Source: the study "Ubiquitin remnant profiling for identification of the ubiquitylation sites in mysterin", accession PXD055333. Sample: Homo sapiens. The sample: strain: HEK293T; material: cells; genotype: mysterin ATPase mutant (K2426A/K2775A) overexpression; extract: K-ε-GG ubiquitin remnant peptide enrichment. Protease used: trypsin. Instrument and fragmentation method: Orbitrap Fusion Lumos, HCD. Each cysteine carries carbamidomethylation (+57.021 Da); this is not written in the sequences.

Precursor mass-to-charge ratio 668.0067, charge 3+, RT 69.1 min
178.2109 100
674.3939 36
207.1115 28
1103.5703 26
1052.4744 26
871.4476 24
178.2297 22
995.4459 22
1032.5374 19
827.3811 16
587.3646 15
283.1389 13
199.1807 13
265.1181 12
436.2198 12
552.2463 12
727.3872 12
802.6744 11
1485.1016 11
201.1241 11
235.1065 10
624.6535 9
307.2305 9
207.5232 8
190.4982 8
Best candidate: YAPSGFYIASGDVSGK[GG]LR [high, 90%]
Modifications: a diglycine remnant of ubiquitin on K16
Chemical formula: C90H136N24O28
Error: +1.3 ppm
Cleavages seen: 5 of 17
From protein: WD repeat-containing protein 1 (WDR1, O75083)
Residues: 66-83
Protein's organism: Homo sapiens
Neutral mass: 2000.998 Da
Stretches of unproven order: Y1-A2, P3-I8, S10-V13, G15-R18
Peak labels:
178.2109 100 <n/a>
674.3939 36 <y5>
207.1115 28 <a2>
1103.5703 26 <y10>
1052.4744 26 <n/a>
871.4476 24 <y7-NH3>
178.2297 22 <n/a>
995.4459 22 <n/a>
1032.5374 19 <y9>
827.3811 16 <n/a>
587.3646 15 <y4>
283.1389 13 <n/a>
199.1807 13 <n/a>
265.1181 12 <n/a>
436.2198 12 <n/a>
552.2463 12 <internal PSGFY>
727.3872 12 <n/a>
802.6744 11 <n/a>
1485.1016 11 <n/a>
201.1241 11 <n/a>
235.1065 10 <b2>
624.6535 9 <n/a>
307.2305 9 <n/a>
207.5232 8 <n/a>
190.4982 8 <n/a>